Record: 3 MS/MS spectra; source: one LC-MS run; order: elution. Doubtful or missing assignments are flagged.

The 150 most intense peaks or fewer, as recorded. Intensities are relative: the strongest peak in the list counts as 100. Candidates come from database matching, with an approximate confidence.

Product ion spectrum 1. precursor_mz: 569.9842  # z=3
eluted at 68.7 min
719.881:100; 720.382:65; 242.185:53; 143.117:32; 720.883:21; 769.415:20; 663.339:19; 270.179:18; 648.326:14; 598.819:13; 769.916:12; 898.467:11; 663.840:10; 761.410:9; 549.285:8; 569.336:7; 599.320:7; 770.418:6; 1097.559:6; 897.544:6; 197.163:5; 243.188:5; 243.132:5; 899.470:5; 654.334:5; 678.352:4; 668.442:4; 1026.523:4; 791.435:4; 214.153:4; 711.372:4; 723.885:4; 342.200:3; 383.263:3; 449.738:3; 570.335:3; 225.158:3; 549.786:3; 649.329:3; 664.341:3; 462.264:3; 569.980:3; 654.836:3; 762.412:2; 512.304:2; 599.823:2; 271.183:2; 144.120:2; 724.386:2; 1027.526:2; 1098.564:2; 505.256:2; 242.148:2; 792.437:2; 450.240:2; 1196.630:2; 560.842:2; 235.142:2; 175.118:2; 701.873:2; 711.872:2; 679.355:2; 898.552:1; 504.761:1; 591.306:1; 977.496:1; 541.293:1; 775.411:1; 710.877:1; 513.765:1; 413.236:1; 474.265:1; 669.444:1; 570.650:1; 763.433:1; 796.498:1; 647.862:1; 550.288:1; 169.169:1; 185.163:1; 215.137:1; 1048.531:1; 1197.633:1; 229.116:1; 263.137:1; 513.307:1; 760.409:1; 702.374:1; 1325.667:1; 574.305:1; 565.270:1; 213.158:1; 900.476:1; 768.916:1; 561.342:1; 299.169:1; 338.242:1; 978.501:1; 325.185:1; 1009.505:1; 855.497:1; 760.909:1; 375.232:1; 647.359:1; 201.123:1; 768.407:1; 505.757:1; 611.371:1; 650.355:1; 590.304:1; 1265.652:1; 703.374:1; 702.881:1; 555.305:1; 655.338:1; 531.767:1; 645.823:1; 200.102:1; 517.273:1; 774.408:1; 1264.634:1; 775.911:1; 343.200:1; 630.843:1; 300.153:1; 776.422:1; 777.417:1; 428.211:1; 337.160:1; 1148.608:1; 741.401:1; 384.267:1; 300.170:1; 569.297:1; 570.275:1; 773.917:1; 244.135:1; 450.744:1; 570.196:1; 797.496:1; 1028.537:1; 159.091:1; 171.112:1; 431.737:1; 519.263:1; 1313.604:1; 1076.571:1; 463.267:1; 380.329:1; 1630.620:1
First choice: [Carbamidomethyl]-LVLEVAQHLGESTVR [moderate]
Peak annotations: 175.118 y1, 375.232 y3, 462.264 y4, 591.306 y5, 648.326 y6, 761.410 y7, 898.467 y8, 449.738 y8(2+), 1026.523 y9, 513.765 y9(2+), 1097.559 y10, 549.285 y10(2+), 1196.630 y11, 598.819 y11(2+), 1325.667 y12, 663.339 y12(2+), 719.881 y13(2+), 769.415 y14(2+), 171.112 b1, 270.179 b2, 383.263 b3, 512.304 b4, 611.371 b5, 474.265 b8(2+), 1009.505 y9-17, 504.761 y9-18(2+), 505.256 y9-17(2+), 590.304 y11-17(2+), 654.334 y12-18(2+), 710.877 y13-18(2+), 711.372 y13-17(2+), 760.409 y14-18(2+), 143.117 a1, 242.185 a2, 569.980 p(3+), 185.163 internal VL-28, 200.102 internal AQ, 201.123 internal TV, 213.158 internal VL, 215.137 internal LE-28, 229.116 internal EV, 243.132 internal LE, 299.169 internal VAQ, 300.153 internal EVA, 337.160 internal AQH, 342.200 internal VLE, 413.236 internal LEVA, 428.211 internal EVAQ, 450.240 internal AQHL, 144.120 a1 M+1, 243.188 a2 M+1, 244.135 internal LE M+1, 271.183 b2 M+1, 343.200 internal VLE M+1, 384.267 b3 M+1, 463.267 y4 M+1, 505.757 y9-17(2+) M+1, 513.307 b4 M+1, 549.786 y10(2+) M+1, 550.288 y10(2+) M+2, 599.320 y11(2+) M+1, 599.823 y11(2+) M+2, 649.329 y6 M+1, 654.836 y12-18(2+) M+1, 655.338 y12-18(2+) M+2, 663.840 y12(2+) M+1, 664.341 y12(2+) M+2, 711.872 y13-17(2+) M+1, 720.382 y13(2+) M+1, 720.883 y13(2+) M+2, 760.909 y14-18(2+) M+1, 762.412 y7 M+1, 769.916 y14(2+) M+1, 770.418 y14(2+) M+2, 899.470 y8 M+1, 900.476 y8 M+2, 1027.526 y9 M+1, 1028.537 y9 M+2, 1098.564 y10 M+1, 1197.633 y11 M+1

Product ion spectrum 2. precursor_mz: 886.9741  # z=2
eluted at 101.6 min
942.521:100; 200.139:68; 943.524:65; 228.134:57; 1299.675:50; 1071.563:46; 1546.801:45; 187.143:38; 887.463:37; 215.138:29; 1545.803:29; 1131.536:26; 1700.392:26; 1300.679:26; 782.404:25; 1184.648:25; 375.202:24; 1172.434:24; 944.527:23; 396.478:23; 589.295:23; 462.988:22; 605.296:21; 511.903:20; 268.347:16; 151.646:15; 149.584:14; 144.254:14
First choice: [Carbamidomethyl]-AVFVDLEPTVIDEIR [very weak]
Peak annotations: 942.521 y8, 1071.563 y9, 1184.648 y10, 1299.675 y11, 1545.803 y13, 228.134 b2, 375.202 b3, 589.295 b5, 200.139 a2, 943.524 y8 M+1, 944.527 y8 M+2, 1300.679 y11 M+1, 1546.801 y13 M+1

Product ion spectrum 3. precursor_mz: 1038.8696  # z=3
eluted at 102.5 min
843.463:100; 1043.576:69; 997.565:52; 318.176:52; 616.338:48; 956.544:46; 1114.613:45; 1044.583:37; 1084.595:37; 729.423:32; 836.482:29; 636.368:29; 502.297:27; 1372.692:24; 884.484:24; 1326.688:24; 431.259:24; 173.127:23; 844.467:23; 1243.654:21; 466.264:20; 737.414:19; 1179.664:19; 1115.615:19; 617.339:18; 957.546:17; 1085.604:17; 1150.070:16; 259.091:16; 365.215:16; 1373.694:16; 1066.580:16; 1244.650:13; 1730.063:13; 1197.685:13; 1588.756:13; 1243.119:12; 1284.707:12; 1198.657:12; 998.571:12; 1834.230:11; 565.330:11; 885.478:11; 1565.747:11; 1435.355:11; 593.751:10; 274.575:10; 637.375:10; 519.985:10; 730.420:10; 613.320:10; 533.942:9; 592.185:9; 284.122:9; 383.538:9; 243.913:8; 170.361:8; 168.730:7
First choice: unknown

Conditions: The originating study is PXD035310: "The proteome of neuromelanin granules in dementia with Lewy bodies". Biological source: Homo sapiens. Proteolysis was carried out with trypsin. Recorded with HCD fragmentation (instrument: Orbitrap Fusion Lumos).